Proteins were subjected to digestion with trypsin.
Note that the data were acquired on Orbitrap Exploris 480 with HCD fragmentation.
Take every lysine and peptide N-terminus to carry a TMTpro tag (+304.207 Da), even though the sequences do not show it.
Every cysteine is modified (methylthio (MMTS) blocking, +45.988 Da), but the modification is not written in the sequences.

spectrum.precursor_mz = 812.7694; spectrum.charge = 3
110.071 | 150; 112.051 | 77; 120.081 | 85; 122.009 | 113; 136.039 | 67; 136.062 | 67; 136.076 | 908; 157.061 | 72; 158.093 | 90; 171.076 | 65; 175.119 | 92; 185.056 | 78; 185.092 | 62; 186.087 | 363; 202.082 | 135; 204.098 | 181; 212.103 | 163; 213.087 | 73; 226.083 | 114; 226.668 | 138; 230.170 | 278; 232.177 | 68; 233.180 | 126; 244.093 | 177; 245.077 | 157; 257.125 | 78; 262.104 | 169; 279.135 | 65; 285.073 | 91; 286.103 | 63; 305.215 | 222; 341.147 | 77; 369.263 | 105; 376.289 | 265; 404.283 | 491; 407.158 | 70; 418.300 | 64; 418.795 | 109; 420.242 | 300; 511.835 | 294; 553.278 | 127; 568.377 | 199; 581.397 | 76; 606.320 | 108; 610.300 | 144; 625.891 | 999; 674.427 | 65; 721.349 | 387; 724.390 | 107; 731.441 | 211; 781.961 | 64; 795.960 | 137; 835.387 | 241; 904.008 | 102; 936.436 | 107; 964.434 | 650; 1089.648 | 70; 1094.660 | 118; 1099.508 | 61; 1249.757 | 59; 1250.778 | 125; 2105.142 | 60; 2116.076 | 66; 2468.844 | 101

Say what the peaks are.
204.098 y2 +AN
369.263 b1++ +K
418.795 b2++ +V
511.835 b3++ +W
568.377 b4++ +L
1250.778 b5 +D
625.891 b5++
674.427 b6++ +P
731.441 b7++ +N
795.960 b8++ +E
186.087 y2-H2O
257.125 ANA internal
341.147 PNE internal
305.215 tag ion

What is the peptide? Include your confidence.
KVWLDPNETNEIANAN [99%]

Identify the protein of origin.
Large ribosomal subunit protein eL19 (RPL19, P84098), residues 21 to 36.

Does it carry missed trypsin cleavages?
Missed after K1; count 1.